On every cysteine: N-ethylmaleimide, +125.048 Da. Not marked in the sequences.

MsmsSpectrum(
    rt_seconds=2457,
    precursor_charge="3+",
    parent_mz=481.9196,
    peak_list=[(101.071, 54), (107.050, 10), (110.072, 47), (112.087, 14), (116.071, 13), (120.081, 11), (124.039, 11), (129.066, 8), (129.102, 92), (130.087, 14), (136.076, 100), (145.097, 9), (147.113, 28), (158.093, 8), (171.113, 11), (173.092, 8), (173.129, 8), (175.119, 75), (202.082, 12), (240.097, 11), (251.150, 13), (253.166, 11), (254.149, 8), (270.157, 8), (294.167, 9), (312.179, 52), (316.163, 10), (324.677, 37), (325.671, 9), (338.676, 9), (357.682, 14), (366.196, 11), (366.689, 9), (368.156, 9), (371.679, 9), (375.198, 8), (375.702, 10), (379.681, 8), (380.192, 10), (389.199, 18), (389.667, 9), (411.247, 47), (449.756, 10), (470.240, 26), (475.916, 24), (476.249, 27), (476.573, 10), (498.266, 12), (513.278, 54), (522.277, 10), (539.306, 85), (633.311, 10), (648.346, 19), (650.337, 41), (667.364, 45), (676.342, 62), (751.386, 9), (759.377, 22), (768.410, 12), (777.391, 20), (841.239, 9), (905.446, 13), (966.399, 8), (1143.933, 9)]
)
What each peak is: {"175.119": "y1", "312.179": "y2", "411.247": "y3", "539.306": "y4", "270.157": "y4 2+", "667.364": "y5", "768.410": "y6", "513.278": "b4", "676.342": "b5", "338.676": "b5 2+", "777.391": "b6", "389.199": "b6 2+", "905.446": "b7", "158.093": "y1-NH3", "294.167": "y2-H2O", "522.277": "y4-NH3", "650.337": "y5-NH3", "325.671": "y5-NH3 2+", "751.386": "y6-NH3", "375.702": "y6-H2O 2+", "253.166": "b2-NH3", "759.377": "b6-H2O", "380.192": "b6-H2O 2+", "648.346": "a5", "475.916": "precursor-H2O 3+", "476.249": "precursor-NH3 3+", "101.071": "immonium Q", "110.072": "immonium H", "112.087": "immonium R-NH3", "136.076": "immonium Y"}
Potential peptides:
1. LRENYTQQVHR - 99%
PTMs: none; Theoretical neutral mass: 1442.7379 Da; Explained intensity: 66%; Cleavages seen: 7 of 10; Neutral mass: 1442.737 Da; Order not fixed by the main ion series: L1-N4

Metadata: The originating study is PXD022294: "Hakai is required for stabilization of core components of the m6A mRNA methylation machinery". Species sampled: Drosophila melanogaster. Proteins were cut into peptides with trypsin. Precursors were fragmented using HCD; instrument: Q Exactive Plus.